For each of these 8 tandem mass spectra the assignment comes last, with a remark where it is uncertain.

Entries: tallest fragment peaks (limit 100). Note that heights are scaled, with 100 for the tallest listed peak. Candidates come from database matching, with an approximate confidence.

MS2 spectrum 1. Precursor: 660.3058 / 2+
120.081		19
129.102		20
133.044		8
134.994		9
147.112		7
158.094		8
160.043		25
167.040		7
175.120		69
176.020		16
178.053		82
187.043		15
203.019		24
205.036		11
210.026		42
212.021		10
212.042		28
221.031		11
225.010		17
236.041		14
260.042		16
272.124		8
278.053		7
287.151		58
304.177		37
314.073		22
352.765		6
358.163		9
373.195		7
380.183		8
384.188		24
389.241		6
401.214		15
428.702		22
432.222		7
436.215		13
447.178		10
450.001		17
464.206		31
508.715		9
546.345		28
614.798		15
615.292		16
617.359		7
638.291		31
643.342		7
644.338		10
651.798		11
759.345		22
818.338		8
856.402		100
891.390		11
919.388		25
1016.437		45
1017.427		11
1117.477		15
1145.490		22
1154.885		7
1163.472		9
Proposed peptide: FRC[Carbamidomethyl]PPC[Carbamidomethyl]TPER, almost certain
Formula: C55H86N18O16S2
Fragment ions: {"120.081": "Imm-F", "133.044": "Imm-C(cam)", "158.094": "y1-NH3+", "175.120": "y1+", "287.151": "b2-NH3+", "304.177": "b2+", "380.183": "y6++", "384.188": "y3-NH3+", "401.214": "y3+", "428.702": "y7++", "436.215": "a3+", "447.178": "b3-NH3+", "464.206": "b3+", "508.715": "y8++", "651.798": "precursor-NH3++", "759.345": "y6+", "818.338": "b6+", "856.402": "y7+", "891.390": "a7+", "919.388": "b7+", "1016.437": "b8+", "1145.490": "b9+"}

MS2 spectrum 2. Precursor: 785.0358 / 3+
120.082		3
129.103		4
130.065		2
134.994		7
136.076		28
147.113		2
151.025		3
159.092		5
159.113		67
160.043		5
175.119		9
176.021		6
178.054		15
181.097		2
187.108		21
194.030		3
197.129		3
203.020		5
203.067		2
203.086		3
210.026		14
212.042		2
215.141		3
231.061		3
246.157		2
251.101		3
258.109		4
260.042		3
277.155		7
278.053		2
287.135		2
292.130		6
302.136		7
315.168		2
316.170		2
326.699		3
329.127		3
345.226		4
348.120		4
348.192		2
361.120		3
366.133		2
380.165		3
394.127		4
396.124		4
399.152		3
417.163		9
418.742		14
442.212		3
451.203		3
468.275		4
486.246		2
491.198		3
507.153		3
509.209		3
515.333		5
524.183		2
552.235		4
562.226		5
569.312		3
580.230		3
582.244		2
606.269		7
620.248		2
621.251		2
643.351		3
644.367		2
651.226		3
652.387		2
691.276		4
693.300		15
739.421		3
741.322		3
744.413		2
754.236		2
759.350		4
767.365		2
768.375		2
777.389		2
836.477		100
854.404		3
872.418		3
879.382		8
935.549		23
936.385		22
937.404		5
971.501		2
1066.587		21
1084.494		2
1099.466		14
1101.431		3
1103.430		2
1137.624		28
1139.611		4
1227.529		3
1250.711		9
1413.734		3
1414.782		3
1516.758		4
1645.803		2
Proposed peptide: SVDDYQECYLAMVPSHAVVAR, almost certain
Formula: C102H157N27O33S2
Fragment ions: {"136.076": "Imm-Y", "159.113": "a2+", "175.119": "y1+", "187.108": "b2+", "197.129": "VP internal", "203.067": "DD-CO internal", "203.086": "AM internal", "231.061": "DD internal", "246.157": "y2+", "258.109": "QE internal", "277.155": "YL internal", "292.130": "YQ internal", "302.136": "b3+", "316.170": "LAM internal", "326.699": "y6++", "345.226": "y3+", "348.192": "YLA internal", "361.120": "QEC internal", "380.165": "CYL internal", "394.127": "DDY internal", "396.124": "ECY internal", "399.152": "b4-H2O+", "417.163": "b4+", "418.742": "y8++", "451.203": "CYLA internal", "468.275": "y9++", "509.209": "ECYL internal", "515.333": "y5+", "524.183": "YQEC internal", "552.235": "a5+", "569.312": "y11++", "580.230": "b5+", "652.387": "y6+", "739.421": "y7+", "836.477": "y8+", "935.549": "y9+", "1066.587": "y10+", "1137.624": "y11+", "1250.711": "y12+", "1645.803": "y15+"}

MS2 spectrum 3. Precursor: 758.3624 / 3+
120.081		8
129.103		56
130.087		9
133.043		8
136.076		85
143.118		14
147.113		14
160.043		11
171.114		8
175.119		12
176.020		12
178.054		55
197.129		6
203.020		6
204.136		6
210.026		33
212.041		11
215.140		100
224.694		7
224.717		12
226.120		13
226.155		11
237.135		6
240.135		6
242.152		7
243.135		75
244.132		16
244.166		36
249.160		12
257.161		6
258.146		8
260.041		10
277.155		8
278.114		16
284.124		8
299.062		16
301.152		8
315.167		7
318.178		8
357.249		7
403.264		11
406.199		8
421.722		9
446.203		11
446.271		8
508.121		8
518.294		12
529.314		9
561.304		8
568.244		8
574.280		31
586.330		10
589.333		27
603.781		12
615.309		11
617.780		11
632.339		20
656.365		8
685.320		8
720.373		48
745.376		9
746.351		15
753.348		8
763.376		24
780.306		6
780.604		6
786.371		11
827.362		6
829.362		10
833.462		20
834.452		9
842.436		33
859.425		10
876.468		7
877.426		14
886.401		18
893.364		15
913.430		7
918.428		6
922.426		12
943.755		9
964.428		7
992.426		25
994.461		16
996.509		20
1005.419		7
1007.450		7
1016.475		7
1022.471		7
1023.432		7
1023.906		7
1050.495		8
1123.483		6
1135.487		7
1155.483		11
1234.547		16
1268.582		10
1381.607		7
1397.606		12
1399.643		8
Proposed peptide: LEYNYNSHNVYIMADK[Carbamyl]QK, highly likely
Formula: C100H149N27O32S
Fragment ions: {"129.103": "y1-H2O+", "130.087": "y1-NH3+", "136.076": "Imm-Y", "147.113": "y1+", "215.140": "a2+", "243.135": "b2+", "257.161": "y2-H2O+", "258.146": "y2-NH3+", "406.199": "b3+", "446.271": "y3+", "561.304": "y4+", "568.244": "b9++", "615.309": "y5-NH3+", "617.780": "b10++", "632.339": "y5+", "745.376": "y6-H2O+", "746.351": "y6-NH3+", "763.376": "y6+", "780.306": "b6-NH3+", "859.425": "y7-NH3+", "876.468": "y7+", "877.426": "y14++", "1007.450": "y16-NH3++", "1135.487": "b9+", "1234.547": "b10+", "1397.606": "b11+"}

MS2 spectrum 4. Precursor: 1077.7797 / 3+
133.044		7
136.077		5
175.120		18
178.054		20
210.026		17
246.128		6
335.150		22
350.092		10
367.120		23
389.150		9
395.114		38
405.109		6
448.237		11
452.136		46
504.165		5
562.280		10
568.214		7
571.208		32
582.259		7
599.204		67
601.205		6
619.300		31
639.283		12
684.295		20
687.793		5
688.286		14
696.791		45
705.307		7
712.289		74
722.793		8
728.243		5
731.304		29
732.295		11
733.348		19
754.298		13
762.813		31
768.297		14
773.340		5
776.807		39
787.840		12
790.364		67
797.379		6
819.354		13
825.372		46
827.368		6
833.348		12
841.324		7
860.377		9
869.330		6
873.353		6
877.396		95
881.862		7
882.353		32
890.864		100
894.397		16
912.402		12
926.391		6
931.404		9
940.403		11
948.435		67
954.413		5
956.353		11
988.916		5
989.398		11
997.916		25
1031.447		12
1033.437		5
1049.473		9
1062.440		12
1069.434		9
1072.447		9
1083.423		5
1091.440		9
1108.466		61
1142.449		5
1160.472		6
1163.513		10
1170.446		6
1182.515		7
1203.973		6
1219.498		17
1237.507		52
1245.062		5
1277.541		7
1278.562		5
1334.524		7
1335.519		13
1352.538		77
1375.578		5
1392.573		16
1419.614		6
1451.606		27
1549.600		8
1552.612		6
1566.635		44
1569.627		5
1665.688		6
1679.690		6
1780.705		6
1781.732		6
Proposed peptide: C[Carbamidomethyl]N[Ammonia-loss]HGFILSHNNDC[Carbamidomethyl]IDVDEC[Carbamidomethyl]ASGNGNLC[Carbamidomethyl]R, more likely than not
Fragment ions: {"133.044": "a1+", "175.120": "y1+", "335.150": "y2+", "367.120": "a3+", "389.150": "DC[Carbamidomethyl]I internal", "395.114": "b3+", "405.109": "DEC[Carbamidomethyl] internal", "448.237": "y3+", "452.136": "b4+", "562.280": "y4+", "571.208": "a5+", "582.259": "b10++", "599.204": "b5+", "619.300": "y5+", "639.283": "b11++", "684.295": "a6+", "687.793": "b12-H2O++", "688.286": "b12-NH3++", "696.791": "b12++", "712.289": "b6+", "733.348": "y6+", "768.297": "b13-NH3++", "773.340": "y7-NH3+", "776.807": "b13++", "790.364": "y7+", "797.379": "a7+", "825.372": "b7+", "833.348": "b14++", "860.377": "y8-NH3+", "877.396": "y8+", "881.862": "b15-H2O++", "882.353": "b15-NH3++", "890.864": "b15++", "894.397": "b8-H2O+", "912.402": "b8+", "931.404": "y9-NH3+", "940.403": "b16++", "948.435": "y9+", "988.916": "b17-H2O++", "989.398": "b17-NH3++", "997.916": "b17++", "1031.447": "b9-H2O+", "1049.473": "b9+", "1062.440": "b18++", "1083.423": "y19-NH3++", "1091.440": "y10-NH3+", "1108.466": "y10+", "1142.449": "b19++", "1160.472": "y20++", "1163.513": "b10+", "1203.973": "y21++", "1219.498": "y11-H2O+", "1237.507": "y11+", "1277.541": "b11+", "1334.524": "y12-H2O+", "1335.519": "b24++", "1352.538": "y12+", "1392.573": "b12+", "1451.606": "y13+", "1549.600": "y14-NH3+", "1552.612": "b13+", "1566.635": "y14+", "1665.688": "b14+", "1679.690": "y15+", "1780.705": "b15+"}

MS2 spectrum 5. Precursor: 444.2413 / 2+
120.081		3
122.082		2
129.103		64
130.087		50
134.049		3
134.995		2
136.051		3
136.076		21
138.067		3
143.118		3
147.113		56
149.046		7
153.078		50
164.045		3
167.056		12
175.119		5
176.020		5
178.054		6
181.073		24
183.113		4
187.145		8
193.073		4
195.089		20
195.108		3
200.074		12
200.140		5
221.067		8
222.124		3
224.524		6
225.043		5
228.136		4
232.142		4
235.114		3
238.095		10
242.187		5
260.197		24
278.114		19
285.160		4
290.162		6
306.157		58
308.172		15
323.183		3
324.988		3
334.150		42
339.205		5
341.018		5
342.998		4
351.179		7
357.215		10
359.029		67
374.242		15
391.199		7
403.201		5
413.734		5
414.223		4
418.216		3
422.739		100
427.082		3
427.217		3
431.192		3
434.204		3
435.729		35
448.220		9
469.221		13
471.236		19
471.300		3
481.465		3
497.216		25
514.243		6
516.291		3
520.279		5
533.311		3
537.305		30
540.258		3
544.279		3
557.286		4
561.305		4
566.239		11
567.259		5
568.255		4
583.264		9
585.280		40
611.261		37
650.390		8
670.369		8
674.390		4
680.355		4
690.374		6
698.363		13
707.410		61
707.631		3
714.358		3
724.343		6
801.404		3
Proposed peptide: [Carbamyl]-HGLYNLK, highly likely
Formula: C40H62N12O11
Fragment ions: {"129.103": "y1-H2O+", "130.087": "y1-NH3+", "136.076": "Imm-Y", "147.113": "y1+", "153.078": "a1+", "181.073": "b1+", "238.095": "b2+", "242.187": "y2-H2O+", "260.197": "y2+", "323.183": "a3+", "351.179": "b3+", "357.215": "y3-NH3+", "374.242": "y3+", "391.199": "LYN internal", "435.729": "precursor-NH3++", "448.220": "GLYN internal", "514.243": "b4+", "520.279": "y4-NH3+", "537.305": "y4+", "611.261": "b5-NH3+", "650.390": "y5+", "707.410": "y6+", "724.343": "b6-NH3+"}

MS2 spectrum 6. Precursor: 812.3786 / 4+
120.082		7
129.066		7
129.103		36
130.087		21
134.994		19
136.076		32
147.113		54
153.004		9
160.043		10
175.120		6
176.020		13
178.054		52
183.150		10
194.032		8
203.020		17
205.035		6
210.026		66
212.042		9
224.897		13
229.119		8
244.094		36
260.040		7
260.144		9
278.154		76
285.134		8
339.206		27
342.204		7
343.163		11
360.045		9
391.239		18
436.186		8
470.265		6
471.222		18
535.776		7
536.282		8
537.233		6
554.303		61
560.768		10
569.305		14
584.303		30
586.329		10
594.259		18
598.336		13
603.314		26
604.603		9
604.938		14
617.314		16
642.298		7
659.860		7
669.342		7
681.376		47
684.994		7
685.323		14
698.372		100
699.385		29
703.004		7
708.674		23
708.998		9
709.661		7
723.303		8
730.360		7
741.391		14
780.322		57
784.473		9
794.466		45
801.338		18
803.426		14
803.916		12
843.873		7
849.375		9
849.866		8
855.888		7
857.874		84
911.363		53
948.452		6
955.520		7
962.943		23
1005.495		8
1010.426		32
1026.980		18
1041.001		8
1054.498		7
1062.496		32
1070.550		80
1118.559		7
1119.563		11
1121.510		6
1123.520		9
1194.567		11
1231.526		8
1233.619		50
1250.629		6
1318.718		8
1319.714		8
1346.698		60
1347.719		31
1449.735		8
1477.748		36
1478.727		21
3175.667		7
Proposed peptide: C[Carbamidomethyl]GQGLRC[Carbamidomethyl]YPHPGSELPLQ[Deamidated]ALVMGEGTC[Carbamidomethyl]EK as its M+1 isotope, about even; or C[Carbamidomethyl]GQ[Deamidated]GLRC[Carbamidomethyl]YPHPGSELPLQALVMGEGTC[Carbamidomethyl]EK as its M+1 isotope, less likely; or C[Carbamidomethyl]GQGLRC[Carbamidomethyl]YPHPGSELPLQALVMGEGTC[Carbamidomethyl]EK as its M+2 isotope, less likely
Fragment ions for the leading candidate: {"129.103": "y1-H2O+", "130.087": "y1-NH3+", "136.076": "Imm-Y", "147.113": "y1+", "436.186": "y3+", "537.233": "y4+", "594.259": "y5+", "723.303": "y6+", "780.322": "y7+", "911.363": "y8+", "948.452": "y25+++", "1010.426": "y9+", "1123.520": "y10+", "1194.567": "y11+"}

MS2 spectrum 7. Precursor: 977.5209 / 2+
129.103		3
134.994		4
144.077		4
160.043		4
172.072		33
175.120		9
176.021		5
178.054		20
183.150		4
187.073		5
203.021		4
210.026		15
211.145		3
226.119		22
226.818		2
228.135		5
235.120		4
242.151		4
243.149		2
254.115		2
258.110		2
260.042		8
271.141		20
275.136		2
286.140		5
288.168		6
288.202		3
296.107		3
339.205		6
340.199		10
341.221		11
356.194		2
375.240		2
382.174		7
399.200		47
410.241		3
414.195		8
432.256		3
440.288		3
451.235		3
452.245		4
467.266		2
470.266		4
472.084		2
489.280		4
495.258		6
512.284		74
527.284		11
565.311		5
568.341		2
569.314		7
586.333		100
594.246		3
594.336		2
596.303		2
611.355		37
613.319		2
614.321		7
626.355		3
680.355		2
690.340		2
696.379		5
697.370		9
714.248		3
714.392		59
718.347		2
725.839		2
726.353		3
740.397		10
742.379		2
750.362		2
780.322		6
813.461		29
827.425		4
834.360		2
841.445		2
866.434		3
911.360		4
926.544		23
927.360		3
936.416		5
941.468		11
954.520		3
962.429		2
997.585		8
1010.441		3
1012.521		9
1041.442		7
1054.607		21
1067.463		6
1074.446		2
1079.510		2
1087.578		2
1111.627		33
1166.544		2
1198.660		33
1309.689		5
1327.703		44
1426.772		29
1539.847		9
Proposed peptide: no peptide assigned

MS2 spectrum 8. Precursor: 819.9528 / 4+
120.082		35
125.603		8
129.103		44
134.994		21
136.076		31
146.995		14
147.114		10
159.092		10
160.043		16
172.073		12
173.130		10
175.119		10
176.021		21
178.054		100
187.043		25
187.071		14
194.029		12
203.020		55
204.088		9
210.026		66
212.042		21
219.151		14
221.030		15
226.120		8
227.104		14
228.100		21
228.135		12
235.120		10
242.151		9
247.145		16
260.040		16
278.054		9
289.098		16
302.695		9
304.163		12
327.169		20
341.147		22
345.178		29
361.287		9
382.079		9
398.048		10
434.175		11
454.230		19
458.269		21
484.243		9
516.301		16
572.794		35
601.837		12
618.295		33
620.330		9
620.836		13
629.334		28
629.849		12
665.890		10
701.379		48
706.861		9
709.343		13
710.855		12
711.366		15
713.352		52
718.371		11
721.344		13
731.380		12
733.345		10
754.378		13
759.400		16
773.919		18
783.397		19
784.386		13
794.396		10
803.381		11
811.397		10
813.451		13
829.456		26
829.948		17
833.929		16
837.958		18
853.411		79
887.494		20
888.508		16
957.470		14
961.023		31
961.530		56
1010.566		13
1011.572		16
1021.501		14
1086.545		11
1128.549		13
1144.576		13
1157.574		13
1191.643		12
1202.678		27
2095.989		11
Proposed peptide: [Carbamyl]-TTVLVKNEESLVFVQTDKPIYKPEQTVK, less likely
Fragment ions: {"120.082": "Imm-F", "129.103": "y1-H2O+", "136.076": "Imm-Y", "147.114": "y1+", "228.100": "b2-H2O+", "327.169": "b3-H2O+", "345.178": "b3+", "458.269": "b4+", "572.794": "b10++", "601.837": "y10++", "620.330": "b11-H2O++", "620.836": "b11-NH3++", "629.334": "b11++", "665.890": "y11++", "701.379": "y6+", "773.919": "y13++", "829.456": "y14-NH3++", "837.958": "y14++", "887.494": "y15++", "961.023": "y16++", "961.530": "y16++ M+1", "1010.566": "y17++", "1144.576": "b10+", "1202.678": "y10+"}

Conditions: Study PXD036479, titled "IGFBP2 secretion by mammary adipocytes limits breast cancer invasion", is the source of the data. Derived from Homo sapiens. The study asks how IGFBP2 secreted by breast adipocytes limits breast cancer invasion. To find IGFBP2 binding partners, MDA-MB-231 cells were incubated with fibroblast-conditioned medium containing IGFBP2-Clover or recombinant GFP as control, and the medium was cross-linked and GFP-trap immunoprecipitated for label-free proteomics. The sample: material: conditioned medium; extract: GFP-trap immunoprecipitation after DTBP cross-linking. Proteins were cut into peptides with trypsin. MS2 spectra: HCD, acquired on Q Exactive HF.